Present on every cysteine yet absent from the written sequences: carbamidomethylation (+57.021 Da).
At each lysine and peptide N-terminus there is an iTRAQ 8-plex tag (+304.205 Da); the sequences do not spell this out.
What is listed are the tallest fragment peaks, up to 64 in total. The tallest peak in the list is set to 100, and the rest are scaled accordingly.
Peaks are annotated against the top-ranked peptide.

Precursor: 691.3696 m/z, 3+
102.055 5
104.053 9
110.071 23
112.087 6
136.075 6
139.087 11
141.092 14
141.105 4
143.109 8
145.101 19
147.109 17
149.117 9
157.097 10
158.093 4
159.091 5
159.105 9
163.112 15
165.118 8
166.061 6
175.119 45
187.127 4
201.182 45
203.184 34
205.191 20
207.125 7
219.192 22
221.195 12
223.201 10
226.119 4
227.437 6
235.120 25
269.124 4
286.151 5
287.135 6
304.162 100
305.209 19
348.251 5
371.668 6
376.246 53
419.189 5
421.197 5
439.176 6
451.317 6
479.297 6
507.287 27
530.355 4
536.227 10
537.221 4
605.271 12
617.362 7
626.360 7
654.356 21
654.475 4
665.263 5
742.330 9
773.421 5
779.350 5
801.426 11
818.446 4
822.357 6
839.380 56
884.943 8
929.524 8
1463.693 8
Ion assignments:
- 175.119: y1 +R
- 304.162: y2 +E
- 419.189: y3 +D
- 605.271: y4 +W
- 742.330: y5 +H
- 371.668: y5^2
- 839.380: y6 +P
- 376.246: b1 +A
- 507.287: b2 +M
- 654.356: b3 +F
- 801.426: b4 +F
- 617.362: b5^2 +K
- 158.093: y1-17
- 286.151: y2-18
- 287.135: y2-17
- 822.357: y6-17
- 818.446: b8-18^2
- 348.251: a1
- 479.297: a2
- 626.360: a3
- 207.125: int. PH-28
- 235.120: int. PH
- 421.197: int. PHW
- 439.176: int. HWD
- 536.227: int. PHWD
- 665.263: int. PHWDE
- 102.055: imm. E
- 104.053: imm. M
- 110.071: imm. H
- 112.087: imm. R-17
- 159.091: imm. W
Top hit: AMFFKPHWDER
Confidence: firm, 99%
Close rivals: n/a
Formula: C83[13C]14H142N24[15N]2O22S
Mass error: -2.6 ppm
Matched intensity: 58%
Cleavages seen: 10 of 10
Cleavage: one end was not made by the enzyme

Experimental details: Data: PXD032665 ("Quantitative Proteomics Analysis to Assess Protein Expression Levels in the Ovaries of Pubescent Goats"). The sample is from Capra hircus. Digestion protease: trypsin. Source instrument: Q Exactive HF.